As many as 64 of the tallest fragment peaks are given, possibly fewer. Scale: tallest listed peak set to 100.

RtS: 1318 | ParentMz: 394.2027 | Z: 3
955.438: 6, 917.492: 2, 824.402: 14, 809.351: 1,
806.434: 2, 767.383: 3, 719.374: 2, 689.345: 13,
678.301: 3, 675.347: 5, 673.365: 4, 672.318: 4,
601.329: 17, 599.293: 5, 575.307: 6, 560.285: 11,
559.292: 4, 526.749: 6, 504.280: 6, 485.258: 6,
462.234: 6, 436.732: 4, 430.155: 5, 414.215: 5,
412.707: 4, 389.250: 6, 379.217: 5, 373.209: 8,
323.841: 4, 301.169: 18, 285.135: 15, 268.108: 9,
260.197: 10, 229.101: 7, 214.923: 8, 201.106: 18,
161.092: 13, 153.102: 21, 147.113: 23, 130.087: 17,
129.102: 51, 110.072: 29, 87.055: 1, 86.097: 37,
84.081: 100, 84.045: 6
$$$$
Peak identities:
- y1, 147.113
- y3, 462.234
- y4, 599.293
- y6, 767.383
- y7, 824.402
- y7++, 412.707
- y8, 955.438
- y9++, 526.749
- b4, 414.215
- b7, 719.374
- y1-H2O, 129.102
- y1-NH3, 130.087
- Imm-E-H2O, 84.045
- Imm-K-NH3, 84.081
- Imm-H, 110.072
Candidate: KPMGPAHWEK [secure]
Modified residues: none | Precursor error: +0.3 ppm | Matched intensity: 50% | Backbone bonds with an ion: 7 of 9

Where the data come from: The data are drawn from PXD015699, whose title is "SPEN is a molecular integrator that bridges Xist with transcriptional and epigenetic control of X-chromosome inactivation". Sampled organism(s): Mus musculus. Recorded for this sample: material: nuclear extract; extract: GFP-trap immunoprecipitate. enzyme=trypsin. The fragmentation method was HCD, and the measurements were made on Q Exactive HF-X.